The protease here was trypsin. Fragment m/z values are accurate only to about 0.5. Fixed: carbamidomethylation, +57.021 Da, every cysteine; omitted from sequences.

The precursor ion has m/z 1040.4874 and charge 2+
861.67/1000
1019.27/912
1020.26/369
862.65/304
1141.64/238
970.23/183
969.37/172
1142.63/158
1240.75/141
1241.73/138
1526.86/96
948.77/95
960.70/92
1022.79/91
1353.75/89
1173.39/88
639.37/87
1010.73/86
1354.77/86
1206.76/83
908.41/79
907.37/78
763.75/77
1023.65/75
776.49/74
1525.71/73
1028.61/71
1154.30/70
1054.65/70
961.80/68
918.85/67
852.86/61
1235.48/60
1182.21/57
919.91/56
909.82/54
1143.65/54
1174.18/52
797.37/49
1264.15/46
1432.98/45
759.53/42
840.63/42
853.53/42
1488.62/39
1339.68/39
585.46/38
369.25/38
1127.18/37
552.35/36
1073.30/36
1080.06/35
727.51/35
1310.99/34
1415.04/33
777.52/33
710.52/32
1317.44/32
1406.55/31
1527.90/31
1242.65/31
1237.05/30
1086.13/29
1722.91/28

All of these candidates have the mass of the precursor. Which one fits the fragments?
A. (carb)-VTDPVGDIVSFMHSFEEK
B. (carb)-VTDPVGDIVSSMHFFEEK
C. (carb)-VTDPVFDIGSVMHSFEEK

A fits best.

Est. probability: 85%
Annotation:
  552.35 y4
  639.37 y5
  776.49 y6
  907.37 y7
  1054.65 y8
  1141.64 y9
  1240.75 y10
  1353.75 y11
  1525.71 y13
  861.67 y15(2+)
  969.37 y17(2+)
  727.51 b7
  840.63 b8
  1173.39 b11
  759.53 y6-17
  960.70 y17-18(2+)
  777.52 y6 M+1
  1142.63 y9 M+1
  1241.73 y10 M+1
  1354.77 y11 M+1